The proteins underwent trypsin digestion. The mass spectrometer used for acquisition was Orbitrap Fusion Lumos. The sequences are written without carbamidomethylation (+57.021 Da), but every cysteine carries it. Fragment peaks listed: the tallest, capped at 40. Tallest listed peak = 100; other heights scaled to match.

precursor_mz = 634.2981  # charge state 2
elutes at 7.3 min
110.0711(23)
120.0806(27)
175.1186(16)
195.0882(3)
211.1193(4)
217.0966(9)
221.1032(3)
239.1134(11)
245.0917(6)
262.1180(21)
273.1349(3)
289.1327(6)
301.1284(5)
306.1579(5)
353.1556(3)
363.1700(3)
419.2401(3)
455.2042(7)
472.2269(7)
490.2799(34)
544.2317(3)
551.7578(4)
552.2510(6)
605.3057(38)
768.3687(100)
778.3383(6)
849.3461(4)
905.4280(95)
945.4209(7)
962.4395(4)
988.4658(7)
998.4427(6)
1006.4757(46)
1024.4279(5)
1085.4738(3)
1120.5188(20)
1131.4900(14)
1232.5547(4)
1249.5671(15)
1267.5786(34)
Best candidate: FNTHYDAIMR - 99%
Error: +0.1 ppm
Explained intensity: 86%
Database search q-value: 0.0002
Neutral mass: 1266.582 Da
Fragment ions:
768.3687	y6
905.4280	y7
1006.4757	y8
605.3057	y5
490.2799	y4
1267.5786	parent
120.0806	imm(F)
110.0711	imm(H)
262.1180	b2
1120.5188	y9
175.1186	y1
239.1134	internal TH
988.4658	y8-H2O
245.0917	b2-NH3
289.1327	y2-NH3
552.2510	y9-NH3(2+)
306.1579	y2
301.1284	internal HY
849.3461	b7
551.7578	y9-H2O(2+)
962.4395	b8
211.1193	internal TH-CO
419.2401	y3
273.1349	internal HY-CO
363.1700	b3
221.1032	internal TH-H2O
353.1556	internal NTH